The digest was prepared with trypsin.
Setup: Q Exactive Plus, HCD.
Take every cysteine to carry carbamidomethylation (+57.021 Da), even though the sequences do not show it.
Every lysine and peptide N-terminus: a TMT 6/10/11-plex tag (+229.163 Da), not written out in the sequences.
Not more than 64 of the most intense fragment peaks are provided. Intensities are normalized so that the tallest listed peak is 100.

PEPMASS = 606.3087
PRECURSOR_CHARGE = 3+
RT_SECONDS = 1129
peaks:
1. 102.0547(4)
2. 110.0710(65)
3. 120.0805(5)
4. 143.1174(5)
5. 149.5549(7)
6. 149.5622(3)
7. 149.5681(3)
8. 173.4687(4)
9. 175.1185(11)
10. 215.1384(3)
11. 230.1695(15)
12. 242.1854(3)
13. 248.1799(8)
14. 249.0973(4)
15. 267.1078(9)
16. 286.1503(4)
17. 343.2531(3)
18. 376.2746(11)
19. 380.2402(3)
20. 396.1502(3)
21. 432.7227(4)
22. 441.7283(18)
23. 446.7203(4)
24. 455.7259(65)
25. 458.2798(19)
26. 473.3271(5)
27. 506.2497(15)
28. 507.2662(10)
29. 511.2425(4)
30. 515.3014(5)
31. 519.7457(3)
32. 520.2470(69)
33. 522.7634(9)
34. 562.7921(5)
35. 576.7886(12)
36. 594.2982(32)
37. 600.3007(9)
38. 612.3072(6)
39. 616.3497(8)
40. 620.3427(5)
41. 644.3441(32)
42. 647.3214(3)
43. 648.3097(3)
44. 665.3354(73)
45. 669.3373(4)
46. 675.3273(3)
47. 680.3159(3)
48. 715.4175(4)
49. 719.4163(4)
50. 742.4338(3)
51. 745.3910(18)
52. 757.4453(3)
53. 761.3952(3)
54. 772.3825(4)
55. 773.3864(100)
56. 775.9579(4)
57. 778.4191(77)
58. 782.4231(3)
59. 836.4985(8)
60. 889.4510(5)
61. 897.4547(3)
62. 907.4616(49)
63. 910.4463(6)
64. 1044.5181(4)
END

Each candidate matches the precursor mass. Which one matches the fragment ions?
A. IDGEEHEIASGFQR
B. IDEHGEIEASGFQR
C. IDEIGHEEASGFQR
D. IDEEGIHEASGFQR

A; IDGEEHEIASGFQR. Matched fragment ions of the b and y series: 19 for A, 12 for B, 9 for C and 12 for D.

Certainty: highly likely, 90%
Fragment matches:
  102.05 immonium E
  110.07 immonium H
  120.08 immonium F
  175.12 y(1)
  230.17 cleaved tag
  249.10 EH-H2O internal
  267.11 EH internal
  286.15 y(2)-NH3
  343.25 b(1)
  396.15 EEH internal
  446.72 b(6)-H2O^2
  455.73 b(6)^2
  458.28 b(2)
  507.27 y(4)
  511.24 b(7)-H2O^2
  515.30 b(3)
  520.25 b(7)^2
  522.76 y(9)^2
  576.79 b(8)^2
  594.30 y(5)
  600.30 p-H2O^3
  612.31 b(9)^2
  616.35 a(4)
  644.34 b(4)
  647.32 y(6)-H2O
  648.31 y(6)-NH3
  665.34 y(6)
  675.33 b(11)-H2O^2
  680.32 y(12)^2
  745.39 a(5)
  761.40 y(7)-NH3
  773.39 b(5)
  778.42 y(7)
  889.45 y(8)-H2O
  907.46 y(8)
  910.45 b(6)
  1044.52 y(9)